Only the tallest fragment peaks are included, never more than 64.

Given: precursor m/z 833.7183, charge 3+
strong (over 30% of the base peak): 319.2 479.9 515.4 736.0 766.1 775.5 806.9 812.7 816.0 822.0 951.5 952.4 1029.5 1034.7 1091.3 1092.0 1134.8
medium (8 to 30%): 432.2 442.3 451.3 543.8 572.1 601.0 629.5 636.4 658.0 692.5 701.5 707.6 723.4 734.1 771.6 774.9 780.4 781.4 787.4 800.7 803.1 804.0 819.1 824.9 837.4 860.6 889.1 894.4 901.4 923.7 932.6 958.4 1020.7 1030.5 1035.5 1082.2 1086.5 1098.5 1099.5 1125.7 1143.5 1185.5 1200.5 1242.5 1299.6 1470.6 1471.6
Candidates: {"[TMTpro]-HSSGGGGGGAGGGGGSM[Oxidation]GGGGSGFISGR": "99%"}
Formula: C92[13C]7H156N34[15N]2O38S
Matched intensity: 69%
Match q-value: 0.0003
Precursor neutral mass: 2498.133 Da
Order taken from the database: S2-G6, G23-F24, G27-R28
What each peak is: {"y3": 319.2, "y4": 432.2, "b1": 442.3, "b8^2": 451.3, "b9^2": 479.9, "b10^2": 515.4, "b11^2": 543.8, "b13^2": 601.0, "b14^2": 629.5, "y6": 636.4, "b15^2": 658.0, "b16-18^2": 692.5, "b16^2": 701.5, "y17^2": 707.6, "y7": 723.4, "y18^2": 736.0, "b17-18^2": 766.1, "y19^2": 771.6, "b17^2": 774.9, "y8": 780.4, "y8 M+1": 781.4, "b6": 787.4, "y9": 837.4, "b20^2": 860.6, "b21^2": 889.1, "y10": 894.4, "b8": 901.4, "b22^2": 932.6, "y11": 951.5, "b9": 958.4, "b10 or y27^2": 1029.5, "b24^2": 1034.7, "b25-18^2": 1082.2, "b11": 1086.5, "b25^2": 1091.3, "y12": 1098.5, "y12 M+1": 1099.5, "b26-18^2": 1125.7, "b26^2": 1134.8, "b12": 1143.5, "y13": 1185.5, "b13": 1200.5, "y14": 1242.5, "y15": 1299.6, "y18": 1470.6, "y18 M+1": 1471.6}

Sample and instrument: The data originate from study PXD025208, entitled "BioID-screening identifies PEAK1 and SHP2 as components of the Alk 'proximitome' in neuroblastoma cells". The sample comes from Homo sapiens. Experimental condition: strain: neuroblastoma cell line expressing inducible ALK-BirA*; material: cells; extract: streptavidin pull-down of biotinylated proteins. enzyme=trypsin. Data were collected with CID fragmentation on Orbitrap Fusion Lumos. Low-resolution MS/MS; allow 0.5 m/z on fragment masses.